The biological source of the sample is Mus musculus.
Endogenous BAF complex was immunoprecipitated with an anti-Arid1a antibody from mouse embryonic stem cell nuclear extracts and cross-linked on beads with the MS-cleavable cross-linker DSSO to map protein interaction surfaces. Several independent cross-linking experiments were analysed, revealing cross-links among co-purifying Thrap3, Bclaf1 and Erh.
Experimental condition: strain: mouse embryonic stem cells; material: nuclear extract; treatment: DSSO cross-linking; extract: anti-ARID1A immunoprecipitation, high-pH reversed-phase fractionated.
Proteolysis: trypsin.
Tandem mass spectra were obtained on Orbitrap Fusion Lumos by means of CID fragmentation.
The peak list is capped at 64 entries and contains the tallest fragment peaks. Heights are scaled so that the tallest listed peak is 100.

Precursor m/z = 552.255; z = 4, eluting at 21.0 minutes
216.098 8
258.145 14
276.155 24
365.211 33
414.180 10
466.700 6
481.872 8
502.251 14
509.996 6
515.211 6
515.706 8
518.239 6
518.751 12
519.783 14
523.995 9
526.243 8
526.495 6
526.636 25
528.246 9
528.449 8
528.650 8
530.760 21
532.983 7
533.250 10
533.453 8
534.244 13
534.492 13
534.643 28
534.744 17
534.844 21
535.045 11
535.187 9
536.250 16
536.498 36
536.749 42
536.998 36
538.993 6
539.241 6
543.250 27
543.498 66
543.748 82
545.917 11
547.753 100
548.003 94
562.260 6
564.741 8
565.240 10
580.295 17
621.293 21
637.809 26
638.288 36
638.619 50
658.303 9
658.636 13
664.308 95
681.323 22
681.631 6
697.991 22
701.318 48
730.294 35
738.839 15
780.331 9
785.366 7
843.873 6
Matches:
1. NTEKEQDSDVSEDVKPEEK: near certain
Modified residues: none | Formula: C89H144N24O41 | Theoretical neutral mass: 2204.9921 Da | Source protein: SWI/SNF complex subunit SMARCC1 (Smarcc1, P97496) | Observed mass: 2204.991 Da
Fragment annotation: 216.10 b2+, 258.15 y2-H2O+, 276.16 y2+, 365.21 y6++, 414.18 b7-H2O++, 466.70 b8++, 502.25 y4+, 515.21 b9-H2O++, 515.71 b9-NH3++, 530.76 y9++, 547.75 parent-H2O++++, 548.00 parent-NH3++++, 564.74 b10-H2O++, 565.24 b10-NH3++, 580.30 y10++, 621.29 y16+++, 637.81 y11++, 664.31 y17+++, 681.32 y12++, 697.99 y18+++, 730.29 b13-H2O++, 738.84 y13++, 843.87 b15-H2O++